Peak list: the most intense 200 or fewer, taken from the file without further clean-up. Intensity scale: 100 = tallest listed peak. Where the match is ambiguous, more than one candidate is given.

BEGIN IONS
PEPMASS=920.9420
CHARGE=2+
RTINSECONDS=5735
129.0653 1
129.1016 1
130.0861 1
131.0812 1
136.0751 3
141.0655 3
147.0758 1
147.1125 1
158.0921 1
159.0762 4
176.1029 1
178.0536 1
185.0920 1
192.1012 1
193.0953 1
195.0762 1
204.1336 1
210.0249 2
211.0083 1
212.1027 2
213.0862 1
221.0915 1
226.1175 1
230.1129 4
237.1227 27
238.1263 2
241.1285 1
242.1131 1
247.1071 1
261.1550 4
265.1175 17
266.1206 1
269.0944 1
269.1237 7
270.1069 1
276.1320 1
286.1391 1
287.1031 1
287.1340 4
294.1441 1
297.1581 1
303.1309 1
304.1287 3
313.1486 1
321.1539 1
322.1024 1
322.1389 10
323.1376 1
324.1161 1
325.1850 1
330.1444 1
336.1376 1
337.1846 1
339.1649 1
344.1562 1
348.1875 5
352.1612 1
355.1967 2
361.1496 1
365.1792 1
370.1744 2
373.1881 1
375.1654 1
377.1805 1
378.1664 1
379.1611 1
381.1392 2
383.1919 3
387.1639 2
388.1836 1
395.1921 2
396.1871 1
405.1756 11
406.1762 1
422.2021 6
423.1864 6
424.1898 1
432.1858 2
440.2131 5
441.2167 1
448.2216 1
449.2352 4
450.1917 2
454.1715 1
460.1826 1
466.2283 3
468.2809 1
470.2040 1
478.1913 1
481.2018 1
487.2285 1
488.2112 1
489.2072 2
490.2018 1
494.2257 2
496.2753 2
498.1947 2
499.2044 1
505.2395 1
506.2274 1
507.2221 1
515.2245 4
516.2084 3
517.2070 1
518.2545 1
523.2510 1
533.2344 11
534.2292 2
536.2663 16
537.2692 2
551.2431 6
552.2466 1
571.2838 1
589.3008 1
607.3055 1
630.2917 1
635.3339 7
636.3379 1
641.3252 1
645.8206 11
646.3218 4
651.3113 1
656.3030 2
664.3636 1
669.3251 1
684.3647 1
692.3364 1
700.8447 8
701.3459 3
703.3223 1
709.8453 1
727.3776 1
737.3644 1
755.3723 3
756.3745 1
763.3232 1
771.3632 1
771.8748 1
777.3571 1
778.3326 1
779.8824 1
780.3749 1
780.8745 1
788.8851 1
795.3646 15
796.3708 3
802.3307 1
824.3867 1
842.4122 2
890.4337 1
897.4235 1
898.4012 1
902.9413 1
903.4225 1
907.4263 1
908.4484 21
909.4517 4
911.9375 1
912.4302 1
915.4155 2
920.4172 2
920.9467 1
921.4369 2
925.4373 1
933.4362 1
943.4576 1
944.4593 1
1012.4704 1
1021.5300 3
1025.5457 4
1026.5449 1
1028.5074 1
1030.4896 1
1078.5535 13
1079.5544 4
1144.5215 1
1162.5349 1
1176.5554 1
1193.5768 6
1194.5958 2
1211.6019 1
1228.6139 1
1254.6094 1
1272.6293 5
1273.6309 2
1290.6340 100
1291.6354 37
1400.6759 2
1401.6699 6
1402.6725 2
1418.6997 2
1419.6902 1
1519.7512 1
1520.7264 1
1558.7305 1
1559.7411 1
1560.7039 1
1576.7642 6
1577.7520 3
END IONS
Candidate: TYGTQPDGILC(cam)VSTSGGK [very strong]
Modifications: carbamidomethylation on C11
Precursor mass error: +1.2 ppm
Backbone bonds with an ion: 16 of 17
Organism: Drosophila melanogaster
Observed mass: 1839.869 Da
Order not fixed by the main ion series: T1-Y2
Interpreted peaks:
y1	147.1125
y2	204.1336
y3	261.1550
y4	348.1875
y5	449.2352
y6	536.2663
y7	635.3339
y8	795.3646
y9	908.4484
y10	1021.5300
y11	1078.5535
y12	1193.5768
y13	1290.6340
y13++	645.8206
y14	1418.6997
y14++	709.8453
y15	1519.7512
y16	1576.7642
y16++	788.8851
b2	265.1175
b3	322.1389
b4	423.1864
b5	551.2431
b7	763.3232
b9	933.4362
y1-H2O	129.1016
y1-NH3	130.0861
y6-H2O	518.2545
y8-H2O	777.3571
y8-NH3	778.3326
y9-H2O	890.4337
y12-NH3	1176.5554
y13-H2O	1272.6293
y14-H2O	1400.6759
y14-NH3	1401.6699
y14-H2O++	700.8447
y16-NH3	1559.7411
y16-H2O++	779.8824
y16-NH3++	780.3749
b2-H2O	247.1071
b3-H2O	304.1287
b4-H2O	405.1756
b5-H2O	533.2344
b6-H2O	630.2917
b8-H2O	802.3307
b9-H2O	915.4155
b10-H2O	1028.5074
a2	237.1227
a3	294.1441
a4	395.1921
a5	523.2510
p-H2O++	911.9375
p-NH3++	912.4302
int. GT-CO	131.0812
int. GT-H2O	141.0655
int. GT	159.0762
int. PD-CO	185.0920
int. YG-CO	193.0953
int. TQ-H2O	212.1027
int. PD	213.0862
int. YG	221.0915
int. QP	226.1175
int. TQ	230.1129
int. GTQ-H2O	269.1237
int. PDG	270.1069
int. DGI	286.1391
int. GTQ	287.1340
int. TSGG	303.1309
int. LC(cam)V	373.1881
int. PDGI	383.1919
int. PDGIL	496.2753
int. PDGILC(cam)	656.3030
immonium Y	136.0751
a2 M+1	238.1263
b2 M+1	266.1206
b4-H2O M+1	406.1762
b4 M+1	424.1898
y6 M+1	537.2692
b5 M+1	552.2466
y7 M+1	636.3379
y13++ M+1	646.3218
y14-H2O++ M+1	701.3459
y16-NH3++ M+1	780.8745
y8 M+1	796.3708
y9 M+1	909.4517
y11 M+1	1079.5544
y13-H2O M+1	1273.6309
y13 M+1	1291.6354
y14-NH3 M+1	1402.6725

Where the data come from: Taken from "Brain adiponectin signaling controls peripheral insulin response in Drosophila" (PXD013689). Species sampled: Drosophila melanogaster. Anti-Myc µMACS immunoprecipitation from whole larval lysate, SDS elution, trypsin digestion, nanoLC-MS/MS on EASY-nLC 1000 with Q Exactive Plus; Mascot/Proline identification, spectral-count quantification with an edgeR negative-binomial test. Digestion protease: trypsin.